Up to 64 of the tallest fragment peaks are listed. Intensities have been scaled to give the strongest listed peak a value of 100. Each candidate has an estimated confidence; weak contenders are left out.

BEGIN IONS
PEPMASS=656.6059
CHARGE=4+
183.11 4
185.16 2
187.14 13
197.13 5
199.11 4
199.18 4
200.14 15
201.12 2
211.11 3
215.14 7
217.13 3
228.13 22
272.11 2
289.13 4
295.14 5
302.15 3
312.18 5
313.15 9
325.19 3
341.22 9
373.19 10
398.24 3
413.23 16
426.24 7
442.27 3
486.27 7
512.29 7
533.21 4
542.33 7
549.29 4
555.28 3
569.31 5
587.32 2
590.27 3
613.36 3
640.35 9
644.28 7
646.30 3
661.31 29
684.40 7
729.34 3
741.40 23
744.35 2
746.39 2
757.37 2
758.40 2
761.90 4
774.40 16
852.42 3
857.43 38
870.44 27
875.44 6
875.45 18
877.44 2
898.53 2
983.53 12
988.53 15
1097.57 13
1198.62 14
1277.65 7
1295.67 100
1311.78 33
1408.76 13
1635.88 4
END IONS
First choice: KC(+57.02)PFGAITIINLPTNLETQVTHR (99%)
PTMs: carbamidomethylation on C2; Calculated monoisotopic mass: 2622.3952 Da; Precursor error: -0.3 ppm; Cleavages seen: 18 of 22; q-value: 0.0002; Species: Verticillium dahliae; Neutral mass: 2622.394 Da
Peaks accounted for: 312.18 y2, 413.23 y3, 512.29 y4, 640.35 y5, 741.40 y6, 870.44 y7, 983.53 y8, 1097.57 y9, 549.29 y9^2, 1198.62 y10, 1295.67 y11, 1408.76 y12, 761.90 y13^2, 1635.88 y14, 289.13 b2, 590.27 b5, 661.31 b6, 774.40 b7, 875.45 b8, 988.53 b9, 852.42 y7-H2O, 1277.65 y11-H2O, 272.11 b2-NH3, 644.28 b6-NH3, 757.37 b7-NH3, 857.43 b8-H2O, 183.11 internal VT-H2O, 187.14 internal IT-CO, 197.13 internal IT-H2O, 199.11 internal PT, 200.14 internal IN-CO, 201.12 internal VT, 215.14 internal IT, 228.13 internal IN, 295.14 internal PTN-H2O, 302.15 internal PFG, 313.15 internal PTN, 325.19 internal NLP, 341.22 internal IIN, 373.19 internal PFGA, 426.24 internal NLPT, 442.27 internal TIIN, 486.27 internal PFGAI, 555.28 internal PTNLE, 587.32 internal PFGAIT

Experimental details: The sample originates from Verticillium dahliae JR2. Recorded for this sample: strain: JR2; material: mycelium; medium: potato dextrose medium; time: 5 days growth; extract: GFP-Trap pull-down eluate. Digest: trypsin. Instrument | Q Exactive HF. Multiply charged fragments may be listed at their singly charged m/z, since the data were charge-deconvoluted.